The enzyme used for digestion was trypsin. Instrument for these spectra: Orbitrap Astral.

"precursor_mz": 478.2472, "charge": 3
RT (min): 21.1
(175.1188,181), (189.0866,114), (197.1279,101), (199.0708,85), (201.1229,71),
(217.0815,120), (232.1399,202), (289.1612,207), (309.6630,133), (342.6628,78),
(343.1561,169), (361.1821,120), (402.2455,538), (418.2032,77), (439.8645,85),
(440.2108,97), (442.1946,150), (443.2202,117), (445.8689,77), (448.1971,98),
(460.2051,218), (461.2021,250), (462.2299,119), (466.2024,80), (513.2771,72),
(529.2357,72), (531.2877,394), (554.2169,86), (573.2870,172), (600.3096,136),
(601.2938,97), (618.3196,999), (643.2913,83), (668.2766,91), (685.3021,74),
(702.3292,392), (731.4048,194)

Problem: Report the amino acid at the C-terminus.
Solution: R = arginine.

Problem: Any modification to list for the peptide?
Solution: No modifications to list.

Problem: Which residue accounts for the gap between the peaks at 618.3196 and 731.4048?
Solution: The match is leucine or isoleucine (L/I): gap 113.0852, residue mass 113.0841.

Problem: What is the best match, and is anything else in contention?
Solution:
1. SESEVAVISLQDR | 99%

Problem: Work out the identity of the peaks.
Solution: 618.3196 y5, 531.2877 y4, 702.3292 b7, 731.4048 y6, 175.1188 y1, 600.3096 y5-H2O, 309.6630 y5++, 217.0815 b2, 189.0866 a2, 601.2938 y5-NH3, 199.0708 b2-H2O, 418.2032 y3, 513.2771 y4-H2O, 201.1229 internal IS